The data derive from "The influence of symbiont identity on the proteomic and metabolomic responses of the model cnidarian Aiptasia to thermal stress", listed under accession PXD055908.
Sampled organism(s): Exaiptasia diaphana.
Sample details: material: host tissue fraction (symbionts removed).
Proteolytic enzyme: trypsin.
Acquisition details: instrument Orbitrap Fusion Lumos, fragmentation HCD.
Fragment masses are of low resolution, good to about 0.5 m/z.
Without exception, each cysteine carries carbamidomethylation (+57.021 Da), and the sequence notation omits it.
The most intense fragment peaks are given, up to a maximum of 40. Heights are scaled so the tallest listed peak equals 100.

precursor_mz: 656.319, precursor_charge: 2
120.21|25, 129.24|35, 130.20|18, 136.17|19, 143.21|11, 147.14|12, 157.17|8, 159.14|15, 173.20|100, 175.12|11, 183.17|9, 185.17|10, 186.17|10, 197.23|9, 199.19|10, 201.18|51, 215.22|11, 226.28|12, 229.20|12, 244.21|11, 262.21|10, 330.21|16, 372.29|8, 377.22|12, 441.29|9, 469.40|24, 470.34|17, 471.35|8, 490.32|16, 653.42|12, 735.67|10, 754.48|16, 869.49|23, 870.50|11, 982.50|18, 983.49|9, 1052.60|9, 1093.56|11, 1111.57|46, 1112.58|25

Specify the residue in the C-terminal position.
That is lysine (K).

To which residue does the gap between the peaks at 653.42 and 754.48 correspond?
The spacing of 101.06 matches threonine (T), whose residue mass is 101.05.

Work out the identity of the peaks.
129.24 y1-H2O, 136.17 Y immonium, 147.14 y1, 173.20 a2, 183.17 b2-H2O, 201.18 b2, 244.21 y2-H2O, 262.21 y2, 330.21 b3, 377.22 y3, 490.32 y4, 653.42 y5, 754.48 y6, 869.49 y7, 870.50 y7 iso1, 982.50 y8, 983.49 y8 iso1, 1093.56 y9-H2O, 1111.57 y9, 1112.58 y9 iso1

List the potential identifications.
* TVELDTYLDDK	99%

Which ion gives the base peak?
m/z 173.20 is labelled a2, which refers to the first 2 residues (TV), charge 1+, minus CO.